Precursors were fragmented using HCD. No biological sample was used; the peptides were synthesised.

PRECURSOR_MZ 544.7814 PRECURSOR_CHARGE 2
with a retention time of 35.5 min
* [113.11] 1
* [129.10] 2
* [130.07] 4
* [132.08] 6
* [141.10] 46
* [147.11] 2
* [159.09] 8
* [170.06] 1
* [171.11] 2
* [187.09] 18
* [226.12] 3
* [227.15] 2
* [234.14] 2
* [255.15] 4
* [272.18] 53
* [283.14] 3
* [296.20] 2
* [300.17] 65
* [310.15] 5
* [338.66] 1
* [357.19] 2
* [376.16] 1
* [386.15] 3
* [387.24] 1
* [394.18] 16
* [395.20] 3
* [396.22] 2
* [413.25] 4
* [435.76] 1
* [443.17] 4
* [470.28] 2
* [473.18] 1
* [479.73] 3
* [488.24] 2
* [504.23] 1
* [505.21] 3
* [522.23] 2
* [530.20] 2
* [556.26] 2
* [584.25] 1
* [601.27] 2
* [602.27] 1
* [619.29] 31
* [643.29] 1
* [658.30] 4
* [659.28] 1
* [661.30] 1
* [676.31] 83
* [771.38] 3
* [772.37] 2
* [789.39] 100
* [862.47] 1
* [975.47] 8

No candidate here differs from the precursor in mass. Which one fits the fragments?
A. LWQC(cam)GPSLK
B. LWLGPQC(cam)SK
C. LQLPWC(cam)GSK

B, namely LWLGPQC(cam)SK. Count the b and y ions that match: 6 for A, 15 for B and 4 for C.

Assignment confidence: near certain, 99%
Assignments: 129.10 = y1-H2O; 147.11 = y1; 159.09 = immonium W; 171.11 = int(LG); 226.12 = int(PQ); 234.14 = y2; 272.18 = a2; 283.14 = int(GPQ); 300.17 = b2; 310.15 = y5²⁺; 338.66 = y6²⁺; 357.19 = int(WLG); 376.16 = y3-H2O; 386.15 = int(PQC(cam)); 394.18 = y3; 395.20 = y7²⁺; 396.22 = int(LGPQ); 413.25 = b3; 443.17 = int(GPQC(cam)); 470.28 = b4; 473.18 = int(PQC(cam)S); 479.73 = y8-NH3²⁺; 488.24 = y8²⁺; 504.23 = y4-H2O; 505.21 = y4-NH3; 522.23 = y4; 601.27 = y5-H2O; 602.27 = y5-NH3; 619.29 = y5; 658.30 = y6-H2O; 659.28 = y6-NH3; 676.31 = y6; 771.38 = y7-H2O; 772.37 = y7-NH3; 789.39 = y7; 975.47 = y8